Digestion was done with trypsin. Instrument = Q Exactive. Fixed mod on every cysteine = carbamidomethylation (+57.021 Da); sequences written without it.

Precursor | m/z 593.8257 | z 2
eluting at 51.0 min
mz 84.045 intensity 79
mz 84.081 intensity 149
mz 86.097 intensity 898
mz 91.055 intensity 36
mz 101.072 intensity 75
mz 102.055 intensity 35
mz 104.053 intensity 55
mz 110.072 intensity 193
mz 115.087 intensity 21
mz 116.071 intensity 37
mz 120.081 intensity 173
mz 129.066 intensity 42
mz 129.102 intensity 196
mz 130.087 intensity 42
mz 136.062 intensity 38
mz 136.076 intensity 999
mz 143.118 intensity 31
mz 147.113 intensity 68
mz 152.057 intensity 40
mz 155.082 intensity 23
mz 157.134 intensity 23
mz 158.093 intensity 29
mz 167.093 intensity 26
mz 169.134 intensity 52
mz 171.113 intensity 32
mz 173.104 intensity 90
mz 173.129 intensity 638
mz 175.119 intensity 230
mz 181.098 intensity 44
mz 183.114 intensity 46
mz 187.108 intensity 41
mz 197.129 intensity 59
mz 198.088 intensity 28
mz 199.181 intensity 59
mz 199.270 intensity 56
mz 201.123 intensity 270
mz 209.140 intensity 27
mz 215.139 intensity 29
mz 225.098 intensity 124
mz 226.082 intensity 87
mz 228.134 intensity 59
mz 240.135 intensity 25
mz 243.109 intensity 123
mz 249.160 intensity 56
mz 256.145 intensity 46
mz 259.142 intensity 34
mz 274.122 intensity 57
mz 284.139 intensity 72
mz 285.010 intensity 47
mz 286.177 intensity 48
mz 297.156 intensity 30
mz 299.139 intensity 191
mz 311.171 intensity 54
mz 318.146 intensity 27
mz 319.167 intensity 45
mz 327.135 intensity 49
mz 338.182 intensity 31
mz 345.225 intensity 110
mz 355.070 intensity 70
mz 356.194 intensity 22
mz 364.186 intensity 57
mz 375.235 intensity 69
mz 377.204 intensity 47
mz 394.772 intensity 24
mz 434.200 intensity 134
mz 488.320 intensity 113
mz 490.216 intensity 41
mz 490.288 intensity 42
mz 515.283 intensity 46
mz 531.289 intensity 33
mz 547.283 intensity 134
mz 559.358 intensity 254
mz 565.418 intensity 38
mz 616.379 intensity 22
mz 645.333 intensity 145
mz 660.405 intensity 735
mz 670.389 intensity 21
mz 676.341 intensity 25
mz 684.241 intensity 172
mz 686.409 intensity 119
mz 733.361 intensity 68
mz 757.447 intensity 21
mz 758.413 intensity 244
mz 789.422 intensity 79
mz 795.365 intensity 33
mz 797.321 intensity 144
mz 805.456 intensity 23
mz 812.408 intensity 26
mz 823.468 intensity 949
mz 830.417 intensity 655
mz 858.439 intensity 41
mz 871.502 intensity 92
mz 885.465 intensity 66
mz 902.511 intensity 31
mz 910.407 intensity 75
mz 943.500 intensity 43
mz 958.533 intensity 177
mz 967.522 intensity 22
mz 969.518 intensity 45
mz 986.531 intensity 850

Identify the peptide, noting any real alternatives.
SLYYTALVTR
Conf.: very strong, 99%

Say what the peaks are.
ion	m/z
immonium Y	136.076
y7	823.468
immonium L/I	86.097
y8	986.531
y6	660.405
a2	173.129
b2	201.123
y5	559.358
y1	175.119
internal-YY-CO	299.139
y4	488.320
y3	375.235
b3	364.186
internal-YY	327.135
internal-TAL	286.177
b2-H2O	183.114
y2-NH3	259.142
y1-NH3	158.093
y7-H2O	805.456
Looks chimeric with: GAVSLLNADGLR, 2+, precursor 593.33. Ions: b2 129.066, b3 228.134, y3 345.225, y5 531.289, y6 645.333, y7 758.413, y8 871.502, y9 958.533